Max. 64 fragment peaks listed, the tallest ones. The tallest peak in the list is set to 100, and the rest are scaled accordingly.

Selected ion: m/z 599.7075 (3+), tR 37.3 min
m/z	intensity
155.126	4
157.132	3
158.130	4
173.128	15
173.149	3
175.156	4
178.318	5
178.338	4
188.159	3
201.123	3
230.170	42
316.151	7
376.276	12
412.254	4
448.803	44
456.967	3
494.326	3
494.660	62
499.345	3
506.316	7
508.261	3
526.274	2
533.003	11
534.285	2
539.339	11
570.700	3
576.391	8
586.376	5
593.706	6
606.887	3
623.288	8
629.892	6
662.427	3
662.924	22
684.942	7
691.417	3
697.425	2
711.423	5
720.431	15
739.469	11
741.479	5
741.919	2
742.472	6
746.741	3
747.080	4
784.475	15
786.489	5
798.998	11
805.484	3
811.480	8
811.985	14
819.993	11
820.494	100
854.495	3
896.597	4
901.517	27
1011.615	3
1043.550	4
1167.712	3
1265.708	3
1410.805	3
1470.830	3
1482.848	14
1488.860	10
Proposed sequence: SIDLK[TMT6plex]DK[TMT6plex]YK[TMT6plex]
How sure: very strong
Could also be: none
Theoretical neutral mass: 1796.1016 Da; Precursor mass error: -0.5 ppm; Intensity explained: 47%; Bonds covered: 8 of 8; Measured neutral mass: 1796.101 Da; Order not fixed by the main ion series: none
Matched peaks:
173.128,a2
201.123,b2
230.170,cleaved tag
316.151,b3
376.276,y1
448.803,y3++
494.660,y6+++
506.316,y4++
533.003,y7+++
539.339,y2
570.700,y8+++
586.376,internal DLK[TMT6plex]
593.706,parent-H2O+++
629.892,b7++
684.942,y5++
711.423,b8++
741.479,y6++
786.489,b5
798.998,y7++
896.597,y3
901.517,b6
1011.615,y4

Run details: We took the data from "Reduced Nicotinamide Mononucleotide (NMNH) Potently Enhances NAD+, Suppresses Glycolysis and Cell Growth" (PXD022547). The sample was sourced from Homo sapiens. Sample details: material: cultured cells. Digestion: trypsin. Measured on Orbitrap Fusion Lumos (HCD).